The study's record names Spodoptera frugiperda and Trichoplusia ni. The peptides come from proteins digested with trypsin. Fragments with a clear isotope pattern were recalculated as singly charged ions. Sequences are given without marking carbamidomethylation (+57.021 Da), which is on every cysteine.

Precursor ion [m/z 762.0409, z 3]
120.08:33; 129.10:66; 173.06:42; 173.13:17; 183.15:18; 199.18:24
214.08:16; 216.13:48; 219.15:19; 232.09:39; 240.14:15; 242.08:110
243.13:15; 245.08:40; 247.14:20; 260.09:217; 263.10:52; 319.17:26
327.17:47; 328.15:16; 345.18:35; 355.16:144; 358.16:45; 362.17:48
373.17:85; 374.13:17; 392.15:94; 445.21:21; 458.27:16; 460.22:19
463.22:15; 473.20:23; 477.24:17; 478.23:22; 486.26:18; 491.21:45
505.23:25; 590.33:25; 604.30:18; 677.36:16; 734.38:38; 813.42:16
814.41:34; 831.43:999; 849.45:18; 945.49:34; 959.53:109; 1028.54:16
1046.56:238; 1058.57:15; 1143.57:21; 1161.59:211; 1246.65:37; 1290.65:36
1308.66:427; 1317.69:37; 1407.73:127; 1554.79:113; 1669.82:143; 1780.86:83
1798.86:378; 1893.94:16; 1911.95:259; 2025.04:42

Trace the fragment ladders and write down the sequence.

Taking the precursor at m/z 762.0409 with its charge of 3+, we get a neutral mass of 2283.101 Da.

Stepping through the y ions from the C-terminus, beginning from water plus a proton (19.018):
y? 319.17: +300.15 = residues not identified by this step
y? 590.33: +271.16 = residues not identified by this step
y? 677.36: +87.03 = S
y? 734.38: +57.02 = G
y? 831.43: +97.05 = P
y? 959.53: +128.10 = K
y? 1046.56: +87.03 = S
y? 1161.59: +115.03 = D
y? 1308.66: +147.07 = F
y? 1407.73: +99.07 = V
y? 1554.79: +147.06 = F
y? 1669.82: +115.03 = D
y? 1798.86: +129.04 = E
y? 1911.95: +113.09 = L/I
y? 2025.04: +113.09 = L/I
Interval from the last y ion to the full peptide (MH+): 259.07 = residues not identified by this step

The b series goes from the N-terminus, and its starting value is a proton (1.007):
b2 173.06: +172.05 = maybe D + G; order not shown
b3 260.09: +87.03 = S
b4 373.17: +113.08 = L/I
b5 486.26: +113.09 = L/I

What the steps support is [172.05]SLLEDFVFDSKPGS[271.16][300.15]; they leave the rest open. Each L may be isoleucine.

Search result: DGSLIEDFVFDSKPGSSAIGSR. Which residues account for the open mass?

- DG: calculated 172.048, observed 172.05
- SAI: calculated 271.153, observed 271.16
- GSR: calculated 300.155, observed 300.15
The whole peptide comes to 2283.102 Da, against 2283.101 measured.

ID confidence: 99%
Matched peaks: 120.08 = imm(F), 173.06 = b2+, 216.13 = int SK, 219.15 = int FV-CO, 232.09 = a3+, 242.08 = b3-H2O+, 243.13 = int IE, 245.08 = int ED, 247.14 = int FV, 260.09 = b3+, 263.10 = int DF, 319.17 = y3+, 345.18 = a4+, 355.16 = b4-H2O+, 358.16 = int IED, 362.17 = int DFV, 373.17 = b4+, 392.15 = int EDF, 478.23 = int FDSK, 486.26 = b5+, 491.21 = int EDFV, 505.23 = int IEDF, 590.33 = y6+, 677.36 = y7+, 734.38 = y8+, 813.42 = y9-H2O+, 814.41 = y9-NH3+, 831.43 = y9+, 959.53 = y10+, 1046.56 = y11+, 1143.57 = y12-H2O+, 1161.59 = y12+, 1290.65 = y13-H2O+, 1308.66 = y13+, 1407.73 = y14+, 1554.79 = y15+, 1669.82 = y16+, 1780.86 = y17-H2O+, 1798.86 = y17+, 1893.94 = y18-H2O+, 1911.95 = y18+, 2025.04 = y19+